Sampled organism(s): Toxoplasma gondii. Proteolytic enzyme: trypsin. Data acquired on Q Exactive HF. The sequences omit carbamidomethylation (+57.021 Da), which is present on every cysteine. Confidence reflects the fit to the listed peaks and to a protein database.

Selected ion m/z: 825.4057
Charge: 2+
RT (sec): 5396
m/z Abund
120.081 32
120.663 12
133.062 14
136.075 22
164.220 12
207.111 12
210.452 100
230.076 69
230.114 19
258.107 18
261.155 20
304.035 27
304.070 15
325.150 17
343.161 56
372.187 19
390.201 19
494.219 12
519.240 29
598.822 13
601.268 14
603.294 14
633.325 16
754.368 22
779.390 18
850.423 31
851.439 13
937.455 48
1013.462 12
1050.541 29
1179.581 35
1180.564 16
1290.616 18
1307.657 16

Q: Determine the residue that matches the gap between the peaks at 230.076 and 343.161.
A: A difference of 113.085 is observed; it matches leucine or isoleucine (L/I), residue mass 113.084.

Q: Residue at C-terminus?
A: The residue is lysine (K).

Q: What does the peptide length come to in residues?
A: 14 residues long.

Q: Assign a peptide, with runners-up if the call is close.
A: NDLQELSAFLEENK
Confidence: high

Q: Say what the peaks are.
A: imm F 120.08, b2 230.08, internal QE-CO 230.11, internal QE 258.11, y2 261.16, b3-H2O 325.15, b3 343.16, y3-H2O 372.19, y3 390.20, y4 519.24, y6 779.39, y7 850.42, y8 937.46, y9 1050.54, y10 1179.58, y11-NH3 1290.62, y11 1307.66

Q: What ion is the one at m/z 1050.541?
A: The m/z 1050.541 peak is y9, meaning the last 9 residues (LSAFLEENK), charge 1+.